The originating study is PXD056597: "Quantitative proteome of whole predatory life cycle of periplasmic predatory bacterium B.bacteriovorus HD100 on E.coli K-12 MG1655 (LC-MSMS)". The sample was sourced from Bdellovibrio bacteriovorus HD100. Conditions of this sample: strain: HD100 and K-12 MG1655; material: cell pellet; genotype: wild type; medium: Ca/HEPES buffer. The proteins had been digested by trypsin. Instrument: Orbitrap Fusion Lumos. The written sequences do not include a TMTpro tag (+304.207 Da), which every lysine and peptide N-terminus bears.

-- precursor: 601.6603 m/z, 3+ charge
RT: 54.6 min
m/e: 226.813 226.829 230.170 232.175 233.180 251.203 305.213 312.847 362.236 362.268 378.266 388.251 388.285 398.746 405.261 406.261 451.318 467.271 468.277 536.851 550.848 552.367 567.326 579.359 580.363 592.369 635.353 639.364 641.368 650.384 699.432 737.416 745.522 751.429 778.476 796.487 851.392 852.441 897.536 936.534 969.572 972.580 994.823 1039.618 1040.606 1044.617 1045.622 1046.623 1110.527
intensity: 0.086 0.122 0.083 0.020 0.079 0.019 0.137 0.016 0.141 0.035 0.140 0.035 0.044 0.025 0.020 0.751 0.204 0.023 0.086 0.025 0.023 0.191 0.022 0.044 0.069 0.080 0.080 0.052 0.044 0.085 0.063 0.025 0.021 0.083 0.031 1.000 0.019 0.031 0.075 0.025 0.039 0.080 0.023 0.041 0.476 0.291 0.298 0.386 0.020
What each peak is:
305.213	intact tag
451.318	y1
468.277	b1
580.363	y2
737.416	b4
852.441	b5
1110.527	b7
Putative peptide: YPATDEEIEK
Reliability: fairly high, 90%
Modifications: only the fixed ones
Calculated mass: 1801.9595 Da
Intensity explained: 10%
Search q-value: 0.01
Source protein: Queuine tRNA-ribosyltransferase (tgt, Q6MKZ0)
Location: 163-172
Organism: Bdellovibrio bacteriovorus
Observed mass: 1801.959 Da
Order not fixed by the main ion series: P2-T4